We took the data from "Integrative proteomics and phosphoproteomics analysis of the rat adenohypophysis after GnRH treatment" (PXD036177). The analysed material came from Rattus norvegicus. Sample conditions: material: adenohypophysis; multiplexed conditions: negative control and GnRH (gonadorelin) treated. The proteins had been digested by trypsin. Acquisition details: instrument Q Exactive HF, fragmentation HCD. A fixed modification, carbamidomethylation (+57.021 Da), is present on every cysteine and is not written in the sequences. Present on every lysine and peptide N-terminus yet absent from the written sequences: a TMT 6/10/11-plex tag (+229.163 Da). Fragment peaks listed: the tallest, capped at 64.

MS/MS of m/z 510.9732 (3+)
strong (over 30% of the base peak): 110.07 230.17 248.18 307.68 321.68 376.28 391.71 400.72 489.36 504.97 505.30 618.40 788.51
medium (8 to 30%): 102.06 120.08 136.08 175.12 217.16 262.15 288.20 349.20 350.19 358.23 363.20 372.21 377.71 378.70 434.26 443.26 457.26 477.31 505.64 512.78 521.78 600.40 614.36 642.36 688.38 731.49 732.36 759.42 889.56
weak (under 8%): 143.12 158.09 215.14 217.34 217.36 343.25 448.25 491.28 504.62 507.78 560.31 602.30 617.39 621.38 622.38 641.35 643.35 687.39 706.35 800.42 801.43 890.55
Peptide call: QFHTGIEIK
Match probability: 99%
Alternatives: none close
Calculated mass: 1529.8972 Da
Error: +0.4 ppm
Share of listed intensity explained: 67%
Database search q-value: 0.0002
Observed mass: 1529.898 Da
Order not shown by the fragments: none
Labelled peaks:
376.28  y(1)
489.36  y(2)
618.40  y(3)
731.49  y(4)
788.51  y(5)
889.56  y(6)
358.23  b(1)
505.30  b(2)
642.36  b(3)
321.68  b(3) 2+
372.21  b(4) 2+
800.42  b(5)
400.72  b(5) 2+
457.26  b(6) 2+
521.78  b(7) 2+
600.40  y(3)-H2O
363.20  b(4)-H2O 2+
391.71  b(5)-H2O 2+
448.25  b(6)-H2O 2+
512.78  b(7)-H2O 2+
477.31  a(2)
614.36  a(3)
504.97  p-H2O 3+
102.06  imm. E
110.07  imm. H
120.08  imm. F
230.17  tag ion
801.43  b(5) M+1